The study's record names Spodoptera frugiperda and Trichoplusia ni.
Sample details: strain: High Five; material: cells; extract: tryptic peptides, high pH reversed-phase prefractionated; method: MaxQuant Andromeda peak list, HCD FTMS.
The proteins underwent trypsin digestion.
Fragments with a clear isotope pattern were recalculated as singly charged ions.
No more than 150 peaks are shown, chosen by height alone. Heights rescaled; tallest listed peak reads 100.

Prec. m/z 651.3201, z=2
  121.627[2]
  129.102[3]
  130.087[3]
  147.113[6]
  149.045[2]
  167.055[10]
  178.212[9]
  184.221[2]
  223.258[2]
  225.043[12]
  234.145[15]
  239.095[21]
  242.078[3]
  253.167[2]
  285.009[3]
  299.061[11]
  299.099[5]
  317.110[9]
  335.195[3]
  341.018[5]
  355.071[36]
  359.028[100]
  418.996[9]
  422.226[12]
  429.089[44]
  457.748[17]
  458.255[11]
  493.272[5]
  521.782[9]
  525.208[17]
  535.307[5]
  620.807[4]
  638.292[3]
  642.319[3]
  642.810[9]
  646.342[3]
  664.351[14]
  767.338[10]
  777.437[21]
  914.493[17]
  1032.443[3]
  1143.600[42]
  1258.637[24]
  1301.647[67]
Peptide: [Carbamyl]-DTGAHIEISTSK, probability 0.85; alternatively something unlisted, probability 0.15
Mods: carbamylation on the N-terminus | Elemental formula: C53H88N16O22 | Matched intensity: 38% | Measured neutral mass: 1300.626 Da | Residues the ladder does not order: none
Fragment ions: 1143.600 is y11, 777.437 is y7, 525.208 is b5, 914.493 is y8, 457.748 is y8(2+), 234.145 is y2, 664.351 is y6, 422.226 is y4, 767.338 is b7, 521.782 is y10(2+), 317.110 is b3, 642.810 is parent-NH3(2+), 147.113 is y1, 535.307 is y5, 299.099 is b3-H2O, 493.272 is y9(2+), 642.319 is parent-H2O(2+), 335.195 is y3, 129.102 is y1-H2O, 646.342 is y6-H2O, 638.292 is b6, 242.078 is b2-H2O, 130.087 is y1-NH3